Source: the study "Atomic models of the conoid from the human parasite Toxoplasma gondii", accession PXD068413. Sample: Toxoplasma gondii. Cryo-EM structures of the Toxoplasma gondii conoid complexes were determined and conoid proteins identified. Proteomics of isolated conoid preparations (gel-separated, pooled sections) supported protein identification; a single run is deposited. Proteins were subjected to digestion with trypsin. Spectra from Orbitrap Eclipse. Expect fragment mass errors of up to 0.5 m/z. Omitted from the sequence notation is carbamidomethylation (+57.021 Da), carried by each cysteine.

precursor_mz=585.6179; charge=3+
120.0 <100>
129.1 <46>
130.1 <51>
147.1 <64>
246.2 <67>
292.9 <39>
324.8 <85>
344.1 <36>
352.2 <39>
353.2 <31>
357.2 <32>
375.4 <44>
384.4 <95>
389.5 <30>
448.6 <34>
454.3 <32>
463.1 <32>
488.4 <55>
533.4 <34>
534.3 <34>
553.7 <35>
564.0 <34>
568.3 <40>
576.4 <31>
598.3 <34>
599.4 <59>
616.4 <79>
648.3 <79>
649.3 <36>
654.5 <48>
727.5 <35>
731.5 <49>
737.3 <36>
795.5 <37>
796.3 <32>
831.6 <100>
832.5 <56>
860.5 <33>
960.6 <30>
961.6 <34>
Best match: TM(ox)RQDFESQQLEVK (secure)
Modifications: oxidation on M2 | Chemical formula: C73H119N21O27S | Monoisotopic mass: 1753.8305 Da | Precursor error: +0.8 ppm | Share of listed intensity explained: 47% | Bond coverage: 9 of 13 | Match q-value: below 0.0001 | Neutral mass: 1753.832 Da | Stretches of unproven order: T1-Q4, S8-Q9
Assignments:
y1 147.1
y2 246.2
y3 375.4
y4 488.4
y5 616.4
y7 831.6
y8 960.6
b4 533.4
b5 648.3
b5++ 324.8
b6 795.5
b7++ 463.1
immonium F 120.0
b5 isotope 649.3
y7 isotope 832.5